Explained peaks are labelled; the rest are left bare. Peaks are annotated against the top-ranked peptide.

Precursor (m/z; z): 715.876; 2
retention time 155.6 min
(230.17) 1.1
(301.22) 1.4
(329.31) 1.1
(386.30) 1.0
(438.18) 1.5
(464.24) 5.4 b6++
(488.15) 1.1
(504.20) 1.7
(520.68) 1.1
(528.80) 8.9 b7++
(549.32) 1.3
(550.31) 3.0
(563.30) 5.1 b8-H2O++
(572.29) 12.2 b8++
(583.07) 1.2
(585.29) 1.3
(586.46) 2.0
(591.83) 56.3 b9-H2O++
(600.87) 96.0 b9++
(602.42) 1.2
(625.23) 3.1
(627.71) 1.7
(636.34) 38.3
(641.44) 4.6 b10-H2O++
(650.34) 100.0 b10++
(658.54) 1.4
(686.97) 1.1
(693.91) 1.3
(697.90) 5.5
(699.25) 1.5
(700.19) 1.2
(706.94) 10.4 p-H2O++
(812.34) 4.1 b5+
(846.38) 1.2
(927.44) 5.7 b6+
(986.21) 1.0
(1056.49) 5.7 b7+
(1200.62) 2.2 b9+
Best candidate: [+229.1629]-AHFNLDESGVL [0.99]
Modifications: a TMT 6/10/11-plex tag on the N-terminus | Chemical formula: C61[13C]4H100N15[15N]O20 | Explained intensity: 80% | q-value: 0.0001 | Source protein: Hypoxia up-regulated protein 1 (Hyou1, Q63617) | Position in protein: 541-551 | Protein's organism: Rattus norvegicus

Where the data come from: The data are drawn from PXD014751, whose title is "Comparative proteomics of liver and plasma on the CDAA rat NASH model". Taxonomy: Rattus norvegicus. Sample conditions: strain: Han Wistar (RjHan:WI); time: 12 weeks on diet; diet: CDAA and CSAA animals mixed in one TMT plex. Proteins were cut into peptides with trypsin. The peptide ions were fragmented by CID; the mass spectrometer was Orbitrap Fusion Lumos. Expect fragment mass errors of up to 0.5 m/z.